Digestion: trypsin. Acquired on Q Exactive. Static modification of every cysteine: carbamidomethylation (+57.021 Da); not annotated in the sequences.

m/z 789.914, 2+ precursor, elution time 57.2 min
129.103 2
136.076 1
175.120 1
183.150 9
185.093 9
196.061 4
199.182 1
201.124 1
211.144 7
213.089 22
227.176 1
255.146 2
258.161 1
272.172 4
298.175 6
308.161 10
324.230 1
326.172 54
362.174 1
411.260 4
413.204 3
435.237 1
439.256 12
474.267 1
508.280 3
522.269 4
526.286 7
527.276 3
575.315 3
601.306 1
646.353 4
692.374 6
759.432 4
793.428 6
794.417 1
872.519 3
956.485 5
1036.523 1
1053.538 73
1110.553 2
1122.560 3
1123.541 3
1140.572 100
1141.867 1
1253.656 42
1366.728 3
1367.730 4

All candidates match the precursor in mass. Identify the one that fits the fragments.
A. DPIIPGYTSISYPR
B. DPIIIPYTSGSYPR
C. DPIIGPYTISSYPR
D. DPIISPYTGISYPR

Option D. The b and y ions that match come to 10 for A, 10 for B, 10 for C and 16 for D.

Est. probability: 99%
Peak assignments:
Y immonium 136.076
y1 175.120
int(PI-CO) 183.150
a2 185.093
int(II-CO) 199.182
int(IS) 201.124
int(PI) 211.144
b2 213.089
int(II) 227.176
y2-NH3 255.146
y2 272.172
a3 298.175
b3-H2O 308.161
int(PII) 324.230
b3 326.172
int(PYT) 362.174
a4 411.260
y3 435.237
b4 439.256
b5-H2O 508.280
y4 522.269
b5 526.286
y9 2+ 527.276
y6 692.374
y7 793.428
y8 956.485
y9 1053.538
y10-H2O 1122.560
y10-NH3 1123.541
y10 1140.572
y11 1253.656
y12 1366.728
y12 isotope 1367.730
Probable second peptide in the scan: LKGDSGTIYTCDALIIATGAQAK (3+), giving y5 474.267, y6 575.315, y7 646.353, y9 872.519